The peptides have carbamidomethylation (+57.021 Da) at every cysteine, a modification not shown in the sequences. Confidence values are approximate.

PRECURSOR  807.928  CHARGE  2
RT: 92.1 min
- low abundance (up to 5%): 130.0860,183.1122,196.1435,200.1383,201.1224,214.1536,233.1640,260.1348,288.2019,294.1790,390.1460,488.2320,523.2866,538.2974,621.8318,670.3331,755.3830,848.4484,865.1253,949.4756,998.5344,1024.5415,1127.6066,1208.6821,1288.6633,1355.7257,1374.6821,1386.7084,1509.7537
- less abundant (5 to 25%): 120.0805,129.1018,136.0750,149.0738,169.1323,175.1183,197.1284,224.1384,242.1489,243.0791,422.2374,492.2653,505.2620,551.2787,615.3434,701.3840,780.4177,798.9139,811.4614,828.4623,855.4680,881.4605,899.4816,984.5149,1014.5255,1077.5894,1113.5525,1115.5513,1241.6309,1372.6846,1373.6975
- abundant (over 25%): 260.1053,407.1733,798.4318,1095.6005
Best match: MQFIPVTPPVQETK (confidence 99%)
Modified residues: none | Calculated monoisotopic mass: 1613.8487 Da | Matched intensity: 67% | Cleavages seen: 7 of 13 | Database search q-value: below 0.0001 | Source protein: Protein 4.1 homolog,Cytoskeletal protein 4.1,Band 4.1-like protein 1,Band 4.1-like protein 2,Protein 4.1,Band 4.1-like protein 3 (MEDL_32026, A0A8S3SC82) | Neutral mass: 1613.841 Da
Peak annotations:
120.0805,imm. F
129.1018,y1-H2O
130.0860,y1-NH3
169.1323,internal PV-CO
183.1122,internal VT-H2O
197.1284,internal PV
201.1224,internal VT
243.0791,b2-NH3
260.1053,b2
294.1790,internal PPV
390.1460,b3-NH3
407.1733,b3
422.2374,internal PPVQ
488.2320,y4-NH3
505.2620,y4
551.2787,internal PPVQE
701.3840,y6
780.4177,y7-H2O
798.4318,y7
881.4605,y8-H2O
899.4816,y8
1077.5894,y10-H2O
1095.6005,y10
1208.6821,y11

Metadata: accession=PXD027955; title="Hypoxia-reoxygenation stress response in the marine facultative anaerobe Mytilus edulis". The sample comes from Mytilus edulis. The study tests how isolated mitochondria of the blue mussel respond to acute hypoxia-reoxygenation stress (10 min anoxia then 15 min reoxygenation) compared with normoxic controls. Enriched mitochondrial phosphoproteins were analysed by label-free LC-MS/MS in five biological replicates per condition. Sample details: material: digestive gland mitochondria; extract: phosphoprotein enrichment; treatment: normoxic control. Proteins were cut into peptides with trypsin. Source instrument: Q Exactive.